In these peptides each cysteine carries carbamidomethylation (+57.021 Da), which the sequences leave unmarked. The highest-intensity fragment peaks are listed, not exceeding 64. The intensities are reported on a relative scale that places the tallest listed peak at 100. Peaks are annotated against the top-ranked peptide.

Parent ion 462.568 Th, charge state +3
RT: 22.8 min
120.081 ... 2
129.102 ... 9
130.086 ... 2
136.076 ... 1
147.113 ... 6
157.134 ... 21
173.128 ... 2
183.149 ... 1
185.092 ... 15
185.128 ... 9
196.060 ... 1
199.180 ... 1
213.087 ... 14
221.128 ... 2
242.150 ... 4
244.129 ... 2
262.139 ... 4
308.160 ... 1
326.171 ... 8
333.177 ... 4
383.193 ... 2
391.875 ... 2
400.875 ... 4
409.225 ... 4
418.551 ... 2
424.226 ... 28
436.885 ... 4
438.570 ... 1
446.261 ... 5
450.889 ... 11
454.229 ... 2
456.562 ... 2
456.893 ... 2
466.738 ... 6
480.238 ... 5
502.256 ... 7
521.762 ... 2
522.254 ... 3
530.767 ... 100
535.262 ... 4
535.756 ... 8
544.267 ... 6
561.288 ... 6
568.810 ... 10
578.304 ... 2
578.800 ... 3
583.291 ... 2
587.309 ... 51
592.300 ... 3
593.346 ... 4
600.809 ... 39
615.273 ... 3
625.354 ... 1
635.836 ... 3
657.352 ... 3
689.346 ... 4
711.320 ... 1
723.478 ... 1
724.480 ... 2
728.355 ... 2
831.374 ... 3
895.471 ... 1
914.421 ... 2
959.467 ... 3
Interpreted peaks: 129.102 y1-H2O | 130.086 y1-NH3 | 147.113 y1 | 157.134 int LA-CO | 185.092 a2 | 185.128 int LA | 213.087 b2 | 242.150 int LGA | 244.129 y2-H2O | 262.139 y2 | 308.160 b3-H2O | 326.171 b3 | 333.177 y3 | 383.193 b4 | 391.875 y11+++ | 409.225 y7++ | 424.226 y12+++ | 446.261 y4 | 454.229 b5 | 456.562 precursor-H2O+++ | 456.893 precursor-NH3+++ | 466.738 y8++ | 502.256 y9++ | 521.762 y10-H2O++ | 522.254 y10-NH3++ | 530.767 y10++ | 544.267 y5-NH3 | 561.288 y5 | 578.304 y11-H2O++ | 578.800 y11-NH3++ | 587.309 y11++ | 635.836 y12++ | 689.346 y6
Plausible peptides: {"DPLGADKQDLADK": 0.99}
Modifications: none
Formula: C58H96N16O23
Matched intensity: 72%
Neutral mass: 1384.682 Da

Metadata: Recorded for this sample: run type: standard. Fragmentation: HCD. Material: synthetic peptides.